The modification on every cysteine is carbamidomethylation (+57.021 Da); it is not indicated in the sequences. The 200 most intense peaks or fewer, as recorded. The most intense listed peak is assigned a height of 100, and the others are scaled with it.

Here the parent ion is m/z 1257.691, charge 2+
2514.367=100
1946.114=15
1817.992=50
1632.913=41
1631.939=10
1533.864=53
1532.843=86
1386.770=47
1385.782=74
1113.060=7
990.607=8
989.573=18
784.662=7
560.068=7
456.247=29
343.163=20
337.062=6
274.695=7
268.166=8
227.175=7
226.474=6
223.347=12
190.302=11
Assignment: LLNDIQWVFPLADRPYLEIAK, probability 90%
Formula: C120H184N28O31 | Matched intensity: 62% | Bond coverage: 7 of 20 | From protein: siroheme decarboxylase (NVIE_029650, A0A060HP22) | Protein's organism: Nitrososphaera viennensis | Residues whose order the peaks leave open: N3-D4, I5-Q6, P10-D13, R14-K21
Fragment ions: parent = 2514.367 | y13 = 1532.843 | y12 = 1385.782 | y15 = 1817.992 | b4 = 456.247 | internal-LND = 343.163 | y8 = 989.573 | y14 = 1631.939 | b2 = 227.175

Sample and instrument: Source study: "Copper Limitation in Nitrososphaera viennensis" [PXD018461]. Species: Nitrososphaera viennensis EN76. Recorded for this sample: strain: EN76; material: cells; treatment: copper limitation (TETA chelator); time: 13 days; extract: TRIzol protein extract. The proteins had been digested by trypsin. Instrument of acquisition: Q Exactive Plus. Fragments with a clear isotope pattern were recalculated as singly charged ions.